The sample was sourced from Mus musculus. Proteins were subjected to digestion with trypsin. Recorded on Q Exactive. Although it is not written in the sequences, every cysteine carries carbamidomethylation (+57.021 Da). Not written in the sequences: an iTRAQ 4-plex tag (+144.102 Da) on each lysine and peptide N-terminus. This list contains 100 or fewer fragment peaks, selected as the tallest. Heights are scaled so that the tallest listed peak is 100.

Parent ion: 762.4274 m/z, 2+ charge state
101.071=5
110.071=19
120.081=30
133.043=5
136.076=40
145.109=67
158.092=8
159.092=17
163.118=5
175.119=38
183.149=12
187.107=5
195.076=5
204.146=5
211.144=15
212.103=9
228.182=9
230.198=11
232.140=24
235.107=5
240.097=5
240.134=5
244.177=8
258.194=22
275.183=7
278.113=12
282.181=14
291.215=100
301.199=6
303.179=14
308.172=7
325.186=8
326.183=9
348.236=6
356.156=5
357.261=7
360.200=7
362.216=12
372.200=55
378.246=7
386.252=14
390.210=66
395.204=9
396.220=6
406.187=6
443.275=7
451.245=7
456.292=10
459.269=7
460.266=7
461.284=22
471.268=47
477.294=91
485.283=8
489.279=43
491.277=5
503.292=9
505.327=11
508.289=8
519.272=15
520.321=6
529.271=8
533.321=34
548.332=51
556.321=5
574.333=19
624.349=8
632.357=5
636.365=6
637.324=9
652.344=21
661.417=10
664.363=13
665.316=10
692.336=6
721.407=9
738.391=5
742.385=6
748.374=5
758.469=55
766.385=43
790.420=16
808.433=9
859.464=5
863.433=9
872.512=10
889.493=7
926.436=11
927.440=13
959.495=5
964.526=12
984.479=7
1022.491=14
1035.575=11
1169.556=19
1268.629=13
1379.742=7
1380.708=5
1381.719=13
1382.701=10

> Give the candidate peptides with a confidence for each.
SASVYNPLAWK (prob. 99%)

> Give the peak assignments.
291.215: y1, 477.294: y2, 548.332: y3, 661.417: y4, 758.469: y5, 872.512: y6, 1035.575: y7, 232.140: b1, 303.179: b2, 390.210: b3, 489.279: b4, 652.344: b5, 766.385: b6, 863.433: b7, 460.266: y2-NH3, 372.200: b3-H2O, 471.268: b4-H2O, 748.374: b6-H2O, 959.495: b8-NH3, 204.146: a1, 275.183: a2, 362.216: a3, 461.284: a4, 624.349: a5, 738.391: a6, 183.149: internal PL-CO, 187.107: internal SV, 211.144: internal PL, 212.103: internal NP, 278.113: internal YN, 282.181: internal PLA, 325.186: internal NPL, 136.076: imm. Y, 159.092: imm. W, 145.109: intact tag

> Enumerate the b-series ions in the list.
b1, b2, b3, b4, b5, b6 and b7.

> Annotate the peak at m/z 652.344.
Peak m/z 652.344 -> b5: the first 5 residues (SASVY), charge 1+.

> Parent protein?
Epididymis-specific alpha-mannosidase (Man2b2, O54782), residues 488 to 498.